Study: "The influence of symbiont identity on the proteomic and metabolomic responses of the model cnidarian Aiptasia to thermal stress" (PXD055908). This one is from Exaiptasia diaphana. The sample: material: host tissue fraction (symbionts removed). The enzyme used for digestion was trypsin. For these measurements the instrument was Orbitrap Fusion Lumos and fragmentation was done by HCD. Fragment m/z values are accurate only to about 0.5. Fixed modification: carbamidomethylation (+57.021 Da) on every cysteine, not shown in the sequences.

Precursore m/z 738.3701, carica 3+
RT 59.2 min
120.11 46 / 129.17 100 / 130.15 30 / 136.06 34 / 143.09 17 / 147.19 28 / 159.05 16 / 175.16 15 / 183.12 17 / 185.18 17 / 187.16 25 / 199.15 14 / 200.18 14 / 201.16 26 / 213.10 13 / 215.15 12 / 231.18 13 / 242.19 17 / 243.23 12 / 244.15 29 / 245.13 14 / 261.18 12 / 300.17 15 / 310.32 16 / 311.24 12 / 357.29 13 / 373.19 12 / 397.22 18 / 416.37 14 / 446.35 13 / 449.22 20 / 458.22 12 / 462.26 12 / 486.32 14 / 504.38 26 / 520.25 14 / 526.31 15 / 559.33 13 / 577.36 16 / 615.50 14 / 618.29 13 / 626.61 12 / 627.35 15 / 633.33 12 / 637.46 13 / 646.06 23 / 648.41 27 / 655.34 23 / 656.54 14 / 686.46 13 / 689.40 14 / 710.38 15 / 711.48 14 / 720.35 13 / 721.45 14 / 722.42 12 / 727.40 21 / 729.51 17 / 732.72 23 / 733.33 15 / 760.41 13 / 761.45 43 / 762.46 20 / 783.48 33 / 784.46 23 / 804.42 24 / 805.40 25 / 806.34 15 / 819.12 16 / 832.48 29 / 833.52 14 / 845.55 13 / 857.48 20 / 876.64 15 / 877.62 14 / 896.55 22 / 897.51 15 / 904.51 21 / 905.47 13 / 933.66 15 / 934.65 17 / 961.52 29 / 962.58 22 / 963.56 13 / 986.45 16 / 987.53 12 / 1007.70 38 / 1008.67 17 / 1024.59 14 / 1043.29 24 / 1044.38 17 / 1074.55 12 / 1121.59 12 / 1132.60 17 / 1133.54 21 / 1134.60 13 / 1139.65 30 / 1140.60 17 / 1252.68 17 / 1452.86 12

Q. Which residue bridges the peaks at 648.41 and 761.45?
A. It works out to 113.04, which fits leucine or isoleucine (L/I) (residue mass 113.08).

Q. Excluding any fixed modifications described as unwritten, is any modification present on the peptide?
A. Modifications to report: none.

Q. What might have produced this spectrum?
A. KAFDDAIAELDQLKEESYK
Estimated confidence: confident, 99%

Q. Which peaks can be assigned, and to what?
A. {"y1-18": 129.17, "F immonium": 120.11, "b7": 761.45, "y17^2": 1007.70, "Y immonium": 136.06, "y6": 783.48, "y9": 1139.65, "b8": 832.48, "b9": 961.52, "y1": 147.19, "b6": 648.41, "y18^2": 1043.29, "y5": 655.34, "prec-18^3": 732.72, "y7": 896.55, "b9 13C": 962.58, "b7 13C": 762.46, "y3": 397.22, "y9 13C": 1140.60, "y10": 1252.68, "y2": 310.32, "b5": 577.36, "y14^2": 819.12, "y15^2": 876.64, "y7 13C": 897.51, "y4": 526.31, "b2": 200.18, "y3^2": 199.15, "b8 13C": 833.52, "y8": 1024.59, "b5-18": 559.33, "b10": 1074.55, "b4": 462.26, "y12": 1452.86}

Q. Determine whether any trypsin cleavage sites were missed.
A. Yes, 2; the enzyme did not cut after K1 and K14.

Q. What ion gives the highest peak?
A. The ion y1-18 accounts for m/z 129.17: the last residue (K), charge 1+ after loss of water.

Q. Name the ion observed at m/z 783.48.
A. It is y6 at m/z 783.48: the last 6 residues (KEESYK), charge 1+.

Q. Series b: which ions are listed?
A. b2, b4, b5, b6, b7, b8, b9 and b10.